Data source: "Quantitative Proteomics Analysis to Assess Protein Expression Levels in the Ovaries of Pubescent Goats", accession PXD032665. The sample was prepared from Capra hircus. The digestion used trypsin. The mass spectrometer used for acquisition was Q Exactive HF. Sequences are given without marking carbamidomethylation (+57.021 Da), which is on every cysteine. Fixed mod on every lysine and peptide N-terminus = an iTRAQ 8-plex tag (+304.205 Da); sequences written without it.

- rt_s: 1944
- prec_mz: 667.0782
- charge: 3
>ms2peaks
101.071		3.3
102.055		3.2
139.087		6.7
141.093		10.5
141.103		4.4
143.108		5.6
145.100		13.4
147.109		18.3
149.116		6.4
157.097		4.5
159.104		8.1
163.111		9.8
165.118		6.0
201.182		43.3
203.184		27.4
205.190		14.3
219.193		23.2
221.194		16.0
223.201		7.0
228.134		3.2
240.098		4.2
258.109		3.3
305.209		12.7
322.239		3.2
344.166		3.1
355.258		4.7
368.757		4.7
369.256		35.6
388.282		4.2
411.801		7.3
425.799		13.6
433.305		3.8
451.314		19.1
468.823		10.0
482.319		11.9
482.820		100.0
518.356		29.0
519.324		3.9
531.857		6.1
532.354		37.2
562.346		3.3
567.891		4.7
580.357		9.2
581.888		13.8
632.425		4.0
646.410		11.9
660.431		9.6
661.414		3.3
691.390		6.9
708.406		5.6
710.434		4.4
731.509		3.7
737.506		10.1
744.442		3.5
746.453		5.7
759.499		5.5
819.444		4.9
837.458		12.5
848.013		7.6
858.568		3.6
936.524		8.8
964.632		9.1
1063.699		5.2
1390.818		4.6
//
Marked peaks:
m/z 451.314: y_1
m/z 580.357: y_2
m/z 708.406: y_3
m/z 837.458: y_4
m/z 936.524: y_5
m/z 737.506: b_1
m/z 369.256: b_1²⁺
m/z 425.799: b_2²⁺
m/z 964.632: b_3
m/z 482.820: b_3²⁺
m/z 1063.699: b_4
m/z 532.354: b_4²⁺
m/z 581.888: b_5²⁺
m/z 646.410: b_6²⁺
m/z 710.434: b_7²⁺
m/z 433.305: y_1-H2O
m/z 562.346: y_2-H2O
m/z 691.390: y_3-NH3
m/z 819.444: y_4-H2O
m/z 228.134: int. LN
m/z 258.109: int. EQ
m/z 101.071: Imm-Q
m/z 102.055: Imm-E
m/z 305.209: cleaved tag
Likeliest peptide: KLNVVEQEK
Est. probability: 0.99
Formula: C68[13C]21H155N22[15N]3O25; Calculated monoisotopic mass: 1998.2242 Da; Bonds covered: 8 of 8; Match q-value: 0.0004; Precursor neutral mass: 1998.213 Da; Order not fixed by the main ion series: none